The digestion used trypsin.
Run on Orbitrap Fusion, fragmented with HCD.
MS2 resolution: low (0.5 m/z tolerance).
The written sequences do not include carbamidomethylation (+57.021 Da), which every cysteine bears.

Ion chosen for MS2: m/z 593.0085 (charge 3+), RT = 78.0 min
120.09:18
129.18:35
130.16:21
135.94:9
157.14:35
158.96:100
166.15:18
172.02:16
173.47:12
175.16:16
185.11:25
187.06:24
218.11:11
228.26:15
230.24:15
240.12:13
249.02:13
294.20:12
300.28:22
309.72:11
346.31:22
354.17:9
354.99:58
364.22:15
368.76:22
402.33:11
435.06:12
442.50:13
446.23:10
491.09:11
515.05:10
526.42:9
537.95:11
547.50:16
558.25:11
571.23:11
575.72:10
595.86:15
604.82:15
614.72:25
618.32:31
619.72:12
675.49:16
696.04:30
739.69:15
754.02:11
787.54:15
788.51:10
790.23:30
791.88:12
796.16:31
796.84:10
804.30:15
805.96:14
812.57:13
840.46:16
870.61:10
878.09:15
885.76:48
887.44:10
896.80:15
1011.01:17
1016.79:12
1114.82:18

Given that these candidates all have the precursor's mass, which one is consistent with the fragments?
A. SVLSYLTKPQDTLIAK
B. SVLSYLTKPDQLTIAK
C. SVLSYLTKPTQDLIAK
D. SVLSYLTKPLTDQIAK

Option D. The counts of b and y ions that match are 12 for A, 12 for B, 12 for C and 14 for D.

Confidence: 0.99
Fragment matches: 218.11 [y2]; 675.49 [y6]; 885.76 [y8]; 1114.82 [y10]; 614.72 [y11 2+]; 696.04 [y12 2+]; 739.69 [y13 2+]; 796.16 [y14 2+]; 187.06 [b2]; 300.28 [b3]; 129.18 [y1-H2O]; 558.25 [y10 2+ or y15-H2O 3+]